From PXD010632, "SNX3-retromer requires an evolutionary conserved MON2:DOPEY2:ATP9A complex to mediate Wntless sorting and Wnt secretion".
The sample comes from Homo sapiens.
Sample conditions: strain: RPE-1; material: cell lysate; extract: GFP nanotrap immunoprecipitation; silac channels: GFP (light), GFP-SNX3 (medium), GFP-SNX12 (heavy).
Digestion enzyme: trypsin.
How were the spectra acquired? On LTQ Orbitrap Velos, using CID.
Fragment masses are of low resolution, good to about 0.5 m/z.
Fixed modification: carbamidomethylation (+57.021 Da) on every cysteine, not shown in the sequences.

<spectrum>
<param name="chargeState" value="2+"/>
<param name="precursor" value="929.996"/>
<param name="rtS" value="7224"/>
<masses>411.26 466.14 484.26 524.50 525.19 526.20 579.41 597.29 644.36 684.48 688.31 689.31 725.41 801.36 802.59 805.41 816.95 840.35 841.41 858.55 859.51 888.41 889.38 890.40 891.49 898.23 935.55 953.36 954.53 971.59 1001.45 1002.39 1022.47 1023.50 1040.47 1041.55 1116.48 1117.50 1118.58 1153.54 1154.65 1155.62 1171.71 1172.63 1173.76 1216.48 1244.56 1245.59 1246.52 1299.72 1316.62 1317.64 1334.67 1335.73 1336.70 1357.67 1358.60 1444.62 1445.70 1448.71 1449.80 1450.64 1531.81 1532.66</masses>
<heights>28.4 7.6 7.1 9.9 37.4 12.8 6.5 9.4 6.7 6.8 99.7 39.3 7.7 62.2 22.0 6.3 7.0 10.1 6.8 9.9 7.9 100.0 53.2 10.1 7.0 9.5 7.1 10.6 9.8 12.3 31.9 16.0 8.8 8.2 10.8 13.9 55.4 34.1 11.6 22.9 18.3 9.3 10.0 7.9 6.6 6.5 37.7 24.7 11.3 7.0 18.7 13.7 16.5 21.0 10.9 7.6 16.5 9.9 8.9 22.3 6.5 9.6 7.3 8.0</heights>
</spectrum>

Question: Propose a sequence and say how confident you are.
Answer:
- ITISSLQDLSIYNPER[+10.0083], probability 99%

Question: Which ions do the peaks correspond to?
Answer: y7 (888.41); y5 (688.31); y6 (801.36); y9 (1116.48); y7 iso1 (889.38); y5 iso1 (689.31); y10 (1244.56); y4 (525.19); y9 iso1 (1117.50); y8 (1001.45); y3 (411.26); y10 iso1 (1245.59); b11-18 (1153.54); b13 (1448.71); b12-18 (1316.62); b11-18 iso1 (1154.65); b12 (1334.67); y8 iso1 (1002.39); b10-17 (1041.55); y4 iso1 (526.20); b9 (971.59); b10-18 (1040.47); b8-18 (840.35); b11 (1171.71); b8 (858.55); y12 (1444.62); b6-18 (597.29); y12 iso1 (1445.70); y13 iso1 (1532.66); b11 iso1 (1172.63); b7-18 (725.41); y11 (1357.67); y13 (1531.81); b5-18 (484.26); b13 iso1 (1449.80)